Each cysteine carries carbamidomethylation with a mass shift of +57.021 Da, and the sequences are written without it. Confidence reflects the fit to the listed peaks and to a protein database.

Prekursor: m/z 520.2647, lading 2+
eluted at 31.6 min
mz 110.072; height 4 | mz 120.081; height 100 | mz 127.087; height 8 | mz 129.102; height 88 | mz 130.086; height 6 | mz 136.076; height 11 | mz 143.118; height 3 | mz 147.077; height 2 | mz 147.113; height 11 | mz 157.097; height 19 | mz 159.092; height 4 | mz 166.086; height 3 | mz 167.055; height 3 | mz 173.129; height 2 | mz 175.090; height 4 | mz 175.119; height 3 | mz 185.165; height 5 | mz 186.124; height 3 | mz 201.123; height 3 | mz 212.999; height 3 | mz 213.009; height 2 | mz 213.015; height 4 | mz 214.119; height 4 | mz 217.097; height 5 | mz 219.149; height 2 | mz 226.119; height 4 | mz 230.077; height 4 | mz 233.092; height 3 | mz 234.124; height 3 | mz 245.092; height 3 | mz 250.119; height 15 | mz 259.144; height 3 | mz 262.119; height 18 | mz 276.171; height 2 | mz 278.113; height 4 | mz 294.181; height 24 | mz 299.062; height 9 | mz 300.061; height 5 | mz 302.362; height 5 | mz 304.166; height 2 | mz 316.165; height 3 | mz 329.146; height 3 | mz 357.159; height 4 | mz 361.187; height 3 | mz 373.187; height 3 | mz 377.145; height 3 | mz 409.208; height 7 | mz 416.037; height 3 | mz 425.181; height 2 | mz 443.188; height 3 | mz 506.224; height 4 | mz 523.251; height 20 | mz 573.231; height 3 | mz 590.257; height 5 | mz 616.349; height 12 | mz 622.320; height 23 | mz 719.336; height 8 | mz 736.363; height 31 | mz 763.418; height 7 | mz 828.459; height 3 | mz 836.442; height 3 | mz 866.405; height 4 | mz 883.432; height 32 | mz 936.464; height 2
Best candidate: GVFNVNDFK
P(correct): 0.99
Other candidates: n/a
Elemental formula: C48H70N12O14; Calculated mass: 1038.5134 Da; Error: +1.3 ppm; Matched intensity: 72%; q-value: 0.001; Order not fixed by the main ion series: G1-V2
Annotated peaks: 120.081 is imm F; 129.102 is a(2)+; 130.086 is y(1)-NH3+; 147.113 is y(1)+; 157.097 is b(2)+; 186.124 is internal NV-CO; 214.119 is internal NV; 230.077 is internal ND; 234.124 is internal FN-CO; 262.119 is internal FN; 276.171 is a(3)+; 294.181 is y(2)+; 304.166 is b(3)+; 329.146 is internal VND; 361.187 is internal VFN; 377.145 is internal NDF; 409.208 is y(3)+; 443.188 is internal NVND; 506.224 is y(4)-NH3+; 523.251 is y(4)+; 622.320 is y(5)+; 719.336 is y(6)-NH3+; 736.363 is y(6)+; 866.405 is y(7)-NH3+; 883.432 is y(7)+

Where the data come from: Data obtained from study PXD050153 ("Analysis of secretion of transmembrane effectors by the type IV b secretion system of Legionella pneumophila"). Sample origin: Legionella pneumophila. Peptides were generated by digestion with trypsin. Acquired on Q Exactive with HCD.